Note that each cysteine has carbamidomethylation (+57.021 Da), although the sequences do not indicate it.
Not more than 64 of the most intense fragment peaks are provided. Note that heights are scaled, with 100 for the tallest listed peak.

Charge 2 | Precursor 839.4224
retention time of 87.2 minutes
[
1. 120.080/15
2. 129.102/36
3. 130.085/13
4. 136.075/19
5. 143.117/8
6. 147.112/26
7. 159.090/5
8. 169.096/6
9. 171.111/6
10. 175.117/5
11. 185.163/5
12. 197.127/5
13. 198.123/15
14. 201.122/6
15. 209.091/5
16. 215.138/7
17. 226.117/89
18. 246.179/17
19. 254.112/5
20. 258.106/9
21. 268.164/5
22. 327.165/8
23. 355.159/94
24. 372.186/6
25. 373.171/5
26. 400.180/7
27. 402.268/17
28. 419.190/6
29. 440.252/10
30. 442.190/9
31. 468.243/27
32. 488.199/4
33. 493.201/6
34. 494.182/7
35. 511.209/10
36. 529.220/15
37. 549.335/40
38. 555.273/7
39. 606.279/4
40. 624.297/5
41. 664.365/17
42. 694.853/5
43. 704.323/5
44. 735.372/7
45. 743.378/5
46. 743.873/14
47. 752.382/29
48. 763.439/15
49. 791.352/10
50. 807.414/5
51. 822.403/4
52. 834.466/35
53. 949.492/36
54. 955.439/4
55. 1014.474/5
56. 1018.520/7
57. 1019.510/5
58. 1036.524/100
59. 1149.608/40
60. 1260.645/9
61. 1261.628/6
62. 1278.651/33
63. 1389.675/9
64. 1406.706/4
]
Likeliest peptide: SSPQEISDAVDFGVVK
Reliability: very high
Calculated mass: 1676.8257 Da
Error: +2.7 ppm
Neutral mass: 1676.830 Da
Order taken from the database: A9-V10, G13-V14
Labelled peaks:
| m/z | ion |
|---|---|
| 120.080 | immonium F |
| 129.102 | y1-H2O |
| 130.085 | y1-NH3 |
| 143.117 | internal AV-CO |
| 147.112 | y1 |
| 171.111 | internal AV |
| 198.123 | internal PQ-CO |
| 201.122 | internal IS |
| 226.117 | internal PQ |
| 246.179 | y2 |
| 254.112 | b3-H2O |
| 258.106 | internal QE |
| 355.159 | internal PQE |
| 372.186 | a4 |
| 373.171 | internal SDAV |
| 400.180 | b4 |
| 402.268 | y4 |
| 419.190 | internal VDFG |
| 442.190 | internal SPQE |
| 468.243 | internal PQEI |
| 511.209 | b5-H2O |
| 529.220 | b5 |
| 549.335 | y5 |
| 555.273 | internal PQEIS |
| 624.297 | b6-H2O |
| 664.365 | y6 |
| 694.853 | y13-H2O 2+ |
| 743.378 | y14-H2O 2+ |
| 743.873 | y14-NH3 2+ |
| 752.382 | y14 2+ |
| 834.466 | y8 |
| 949.492 | y9 |
| 1014.474 | b10 |
| 1018.520 | y10-H2O |
| 1036.524 | y10 |
| 1149.608 | y11 |
| 1260.645 | y12-H2O |
| 1261.628 | y12-NH3 |
| 1278.651 | y12 |
| 1389.675 | y13-NH3 |
| 1406.706 | y13 |

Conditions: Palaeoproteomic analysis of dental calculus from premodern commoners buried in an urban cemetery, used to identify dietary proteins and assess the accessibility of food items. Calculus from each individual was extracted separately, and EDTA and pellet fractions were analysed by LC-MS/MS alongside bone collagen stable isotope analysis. Protease used: trypsin. MS2 spectra: HCD, acquired on Q Exactive Plus.